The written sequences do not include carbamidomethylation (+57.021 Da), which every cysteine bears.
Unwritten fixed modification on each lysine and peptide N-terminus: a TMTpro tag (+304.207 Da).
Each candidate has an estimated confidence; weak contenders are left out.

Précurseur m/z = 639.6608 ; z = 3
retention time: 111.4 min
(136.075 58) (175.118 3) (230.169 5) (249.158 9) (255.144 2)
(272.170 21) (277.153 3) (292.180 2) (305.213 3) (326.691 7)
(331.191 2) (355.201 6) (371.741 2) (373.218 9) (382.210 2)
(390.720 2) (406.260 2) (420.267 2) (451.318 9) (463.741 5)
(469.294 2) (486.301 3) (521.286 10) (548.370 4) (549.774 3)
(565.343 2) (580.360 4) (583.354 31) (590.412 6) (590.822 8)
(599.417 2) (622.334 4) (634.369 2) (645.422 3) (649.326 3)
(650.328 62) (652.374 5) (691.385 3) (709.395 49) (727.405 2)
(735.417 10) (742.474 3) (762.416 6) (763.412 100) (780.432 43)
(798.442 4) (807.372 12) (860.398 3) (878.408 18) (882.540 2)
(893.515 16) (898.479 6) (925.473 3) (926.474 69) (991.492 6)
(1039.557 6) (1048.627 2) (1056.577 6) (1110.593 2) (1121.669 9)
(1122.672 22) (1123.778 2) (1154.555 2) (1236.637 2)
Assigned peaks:
  175.118 y1 +R
  272.170 y2 +P
  373.218 y3 +T
  486.301 y4 +L
  583.354 y5 +P
  292.180 y5++
  807.372 y7 +GS[Phospho]
  878.408 y8 +A
  991.492 y9 +I
  1154.555 y10 +Y
  406.260 b1 +T
  521.286 b2 +D
  650.328 b3 +E
  763.412 b4 +I
  926.474 b5 +Y
  1039.557 b6 +I
  1110.593 b7 +A
  255.144 y2-NH3
  565.343 y5-H2O
  652.374 y6-H3PO4
  326.691 y6-H3PO4++
  709.395 y7-H3PO4
  355.201 y7-H3PO4++
  780.432 y8-H3PO4
  860.398 y8-H2O
  390.720 y8-H3PO4++
  893.515 y9-H3PO4
  1056.577 y10-H3PO4
  1236.637 b9-H3PO4
  622.334 a3
  735.417 a4
  898.479 a5
  249.158 IY-CO internal
  277.153 IY internal
  136.075 Imm-Y
  305.213 whole tag
Proposed sequence: TDEIYIAGS[Phospho]PLTPR
Match confidence: confident, 99%
Could also be: none
Explained intensity: 83%; Bond coverage: 12 of 13; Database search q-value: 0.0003; Order not fixed by the main ion series: G8-S9

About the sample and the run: Cleaved with trypsin. Fragmentation: HCD.